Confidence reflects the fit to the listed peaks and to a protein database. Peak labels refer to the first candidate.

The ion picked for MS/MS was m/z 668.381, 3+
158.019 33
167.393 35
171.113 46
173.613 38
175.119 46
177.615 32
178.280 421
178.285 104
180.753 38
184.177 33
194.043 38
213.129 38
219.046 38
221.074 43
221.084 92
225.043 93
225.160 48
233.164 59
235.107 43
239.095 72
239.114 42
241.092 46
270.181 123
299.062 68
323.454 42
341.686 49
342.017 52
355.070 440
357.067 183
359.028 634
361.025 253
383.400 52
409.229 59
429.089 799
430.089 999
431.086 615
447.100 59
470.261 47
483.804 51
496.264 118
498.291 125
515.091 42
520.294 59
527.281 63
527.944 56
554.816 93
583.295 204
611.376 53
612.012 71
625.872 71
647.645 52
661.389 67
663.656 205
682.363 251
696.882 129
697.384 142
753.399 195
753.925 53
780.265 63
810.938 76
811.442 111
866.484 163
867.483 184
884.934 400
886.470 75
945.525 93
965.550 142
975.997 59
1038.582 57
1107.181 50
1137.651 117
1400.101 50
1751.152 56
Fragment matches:
| m/z | ion |
|---|---|
| 175.119 | y1 +R |
| 409.229 | y3 +PH |
| 496.264 | y4 +S |
| 583.295 | y5 +S |
| 682.363 | y6 +V |
| 341.686 | y6(2+) |
| 753.399 | y7 +A |
| 866.484 | y8 +I |
| 965.550 | y9 +V |
| 696.882 | y14(2+) |
| 810.938 | y16(2+) +DI |
| 867.483 | y17(2+) +L |
| 945.525 | y19(2+) +GV |
| 171.113 | b2 +IG |
| 270.181 | b3 +V |
| 498.291 | b5 +LD |
| 611.376 | b6 +I |
| 1038.582 | b11 |
| 1137.651 | b12 +V |
| 697.384 | y14(2+)+i |
| 811.442 | y16(2+)+i |
Likeliest peptide: IGVLDIGEAAVVIAVSSPHR
Match confidence: confident
Mods: none
Elemental formula: C89H151N25O27
Theoretical neutral mass: 2002.1211 Da
Share of listed intensity explained: 25%
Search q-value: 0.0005
Source protein: Molybdopterin synthase catalytic subunit (moaE, O31705)
Organism: Bacillus subtilis
Observed mass: 2002.121 Da
Order not shown by the fragments: G7-V11, P18-H19

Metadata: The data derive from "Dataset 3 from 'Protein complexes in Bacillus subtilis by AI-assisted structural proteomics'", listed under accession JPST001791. Taxon: Bacillus subtilis subsp. subtilis str. 168. Sample details: strain: 168; material: cells, soluble proteome; treatment: in-cell crosslinking with DSSO; extract: crosslinked peptides enriched by cation exchange and size exclusion chromatography. Proteolysis was carried out with trypsin. Instrument: Orbitrap Fusion Lumos.